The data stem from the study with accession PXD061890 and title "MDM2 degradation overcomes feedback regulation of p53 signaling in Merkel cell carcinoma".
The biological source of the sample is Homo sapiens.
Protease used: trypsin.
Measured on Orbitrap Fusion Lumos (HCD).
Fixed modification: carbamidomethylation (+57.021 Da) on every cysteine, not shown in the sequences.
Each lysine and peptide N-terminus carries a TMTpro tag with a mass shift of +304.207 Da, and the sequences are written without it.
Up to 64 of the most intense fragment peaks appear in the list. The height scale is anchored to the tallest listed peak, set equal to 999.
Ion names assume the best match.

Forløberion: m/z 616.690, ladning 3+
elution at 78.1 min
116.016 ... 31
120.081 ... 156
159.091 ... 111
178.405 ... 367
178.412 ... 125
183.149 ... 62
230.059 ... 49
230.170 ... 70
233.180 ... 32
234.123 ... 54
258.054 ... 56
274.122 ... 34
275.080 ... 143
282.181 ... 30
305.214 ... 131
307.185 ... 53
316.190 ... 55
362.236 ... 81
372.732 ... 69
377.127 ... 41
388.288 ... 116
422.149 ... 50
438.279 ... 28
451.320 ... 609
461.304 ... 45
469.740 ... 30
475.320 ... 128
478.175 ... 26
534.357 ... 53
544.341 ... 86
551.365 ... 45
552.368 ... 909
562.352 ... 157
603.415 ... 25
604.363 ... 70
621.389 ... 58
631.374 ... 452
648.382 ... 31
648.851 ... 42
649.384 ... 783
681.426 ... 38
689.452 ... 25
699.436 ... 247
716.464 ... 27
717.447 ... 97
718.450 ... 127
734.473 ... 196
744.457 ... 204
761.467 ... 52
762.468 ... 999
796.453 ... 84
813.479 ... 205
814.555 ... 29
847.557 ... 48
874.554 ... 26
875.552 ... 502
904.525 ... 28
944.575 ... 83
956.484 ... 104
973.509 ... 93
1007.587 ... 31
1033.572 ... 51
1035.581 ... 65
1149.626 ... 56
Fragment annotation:
* 451.320 = y1+
* 552.368 = y2+
* 699.436 = y3+
* 813.479 = y4+
* 973.509 = y5+
* 362.236 = b1+
* 475.320 = b2+
* 562.352 = b3+
* 649.384 = b4+
* 762.468 = b5+
* 875.552 = b6+
* 1035.581 = b7+
* 1149.626 = b8+
* 681.426 = y3-H2O+
* 796.453 = y4-NH3+
* 956.484 = y5-NH3+
* 544.341 = b3-H2O+
* 631.374 = b4-H2O+
* 744.457 = b5-H2O+
* 534.357 = a3+
* 621.389 = a4+
* 734.473 = a5+
* 847.557 = a6+
* 1007.587 = a7+
* 274.122 = int. LC
* 275.080 = int. CN
* 422.149 = int. CNF
* 120.081 = imm. F
* 305.214 = tag ion
Sequence: GLSSLLCNFTK [high]
PTMs: only the fixed ones; Share of listed intensity explained: 75%; Protein: DNA-dependent protein kinase catalytic subunit (PRKDC, P78527); Position in protein: 226-236; Taxon: Homo sapiens; Observed mass: 1847.048 Da